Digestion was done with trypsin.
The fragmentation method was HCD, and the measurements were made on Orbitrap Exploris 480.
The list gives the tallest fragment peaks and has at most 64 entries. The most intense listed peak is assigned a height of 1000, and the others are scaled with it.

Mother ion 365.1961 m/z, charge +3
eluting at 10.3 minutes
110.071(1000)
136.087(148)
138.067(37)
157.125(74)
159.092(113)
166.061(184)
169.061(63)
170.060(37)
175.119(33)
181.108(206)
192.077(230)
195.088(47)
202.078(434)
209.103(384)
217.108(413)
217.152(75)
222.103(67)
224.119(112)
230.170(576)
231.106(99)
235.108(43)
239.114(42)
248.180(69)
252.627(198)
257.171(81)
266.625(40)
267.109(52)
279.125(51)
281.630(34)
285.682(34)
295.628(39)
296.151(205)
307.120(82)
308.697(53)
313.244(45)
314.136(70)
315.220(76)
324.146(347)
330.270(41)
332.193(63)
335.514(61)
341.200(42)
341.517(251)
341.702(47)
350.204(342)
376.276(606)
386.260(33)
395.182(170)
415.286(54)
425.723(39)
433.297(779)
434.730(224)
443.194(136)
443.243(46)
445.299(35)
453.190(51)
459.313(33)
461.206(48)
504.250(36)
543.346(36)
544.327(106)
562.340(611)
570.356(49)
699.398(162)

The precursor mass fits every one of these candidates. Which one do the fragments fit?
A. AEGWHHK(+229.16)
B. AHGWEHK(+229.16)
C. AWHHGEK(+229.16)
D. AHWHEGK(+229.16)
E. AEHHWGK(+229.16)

Candidate D.

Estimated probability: 98%
Interpreted peaks: 110.071 is imm H, 433.297 is y2, 562.340 is y3, 376.276 is y1, 230.170 is cleaved tag, 209.103 is b2, 324.146 is int HW, 350.204 is y4(2+), 341.517 is y6(3+), 434.730 is y5-17(2+), 181.108 is a2, 296.151 is int HW-28, 395.182 is b3, 699.398 is y4, 159.092 is imm W, 544.327 is y3-18, 217.152 is y2(2+), 415.286 is y2-18, 267.109 is int HE, 453.190 is int WHE, 461.206 is int HWH, 443.243 is y5(2+), 239.114 is int HE-28, 341.200 is y4-18(2+), 266.625 is b4(2+)